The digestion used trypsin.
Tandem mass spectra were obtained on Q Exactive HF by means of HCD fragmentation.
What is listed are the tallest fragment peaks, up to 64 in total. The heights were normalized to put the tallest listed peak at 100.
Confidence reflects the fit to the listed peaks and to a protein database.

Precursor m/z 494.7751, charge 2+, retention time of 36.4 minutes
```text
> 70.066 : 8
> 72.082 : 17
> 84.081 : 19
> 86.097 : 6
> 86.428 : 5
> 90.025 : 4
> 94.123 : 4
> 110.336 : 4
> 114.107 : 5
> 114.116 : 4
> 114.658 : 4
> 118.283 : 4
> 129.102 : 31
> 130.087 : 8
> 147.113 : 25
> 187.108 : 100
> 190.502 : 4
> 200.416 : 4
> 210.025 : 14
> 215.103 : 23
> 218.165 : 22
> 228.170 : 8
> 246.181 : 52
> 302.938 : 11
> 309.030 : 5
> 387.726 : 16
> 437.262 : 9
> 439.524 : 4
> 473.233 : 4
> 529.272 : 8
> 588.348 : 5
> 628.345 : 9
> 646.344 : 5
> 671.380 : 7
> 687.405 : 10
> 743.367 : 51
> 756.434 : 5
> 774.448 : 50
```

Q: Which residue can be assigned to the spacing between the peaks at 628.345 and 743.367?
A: It works out to 115.022, which fits aspartate (D) (residue mass 115.027).

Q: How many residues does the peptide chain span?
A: 9 residues in total.

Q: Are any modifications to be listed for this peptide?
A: No.

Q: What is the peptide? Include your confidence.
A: DVSGLRDVK (very strong)

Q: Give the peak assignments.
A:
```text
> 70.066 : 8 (n/a)
> 72.082 : 17 (immonium V)
> 84.081 : 19 (immonium K-NH3)
> 86.097 : 6 (immonium L/I)
> 86.428 : 5 (n/a)
> 90.025 : 4 (n/a)
> 94.123 : 4 (n/a)
> 110.336 : 4 (n/a)
> 114.107 : 5 (n/a)
> 114.116 : 4 (n/a)
> 114.658 : 4 (n/a)
> 118.283 : 4 (n/a)
> 129.102 : 31 (y1-H2O)
> 130.087 : 8 (y1-NH3)
> 147.113 : 25 (y1)
> 187.108 : 100 (a2)
> 190.502 : 4 (n/a)
> 200.416 : 4 (n/a)
> 210.025 : 14 (n/a)
> 215.103 : 23 (b2)
> 218.165 : 22 (n/a)
> 228.170 : 8 (y2-H2O)
> 246.181 : 52 (y2)
> 302.938 : 11 (n/a)
> 309.030 : 5 (n/a)
> 387.726 : 16 (y7²⁺)
> 437.262 : 9 (y8²⁺)
> 439.524 : 4 (n/a)
> 473.233 : 4 (n/a)
> 529.272 : 8 (n/a)
> 588.348 : 5 (n/a)
> 628.345 : 9 (b6)
> 646.344 : 5 (n/a)
> 671.380 : 7 (n/a)
> 687.405 : 10 (y6)
> 743.367 : 51 (b7)
> 756.434 : 5 (y7-H2O)
> 774.448 : 50 (y7)
```

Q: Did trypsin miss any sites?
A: Missed cleavages: 1; C-terminal to R6.

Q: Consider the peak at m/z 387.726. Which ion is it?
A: The signal at m/z 387.726 corresponds to y7²⁺, namely the last 7 residues (SGLRDVK), charge 2+.

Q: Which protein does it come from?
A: GTP-binding protein 4 (GTPBP4, Q9BZE4), residues 576 to 584.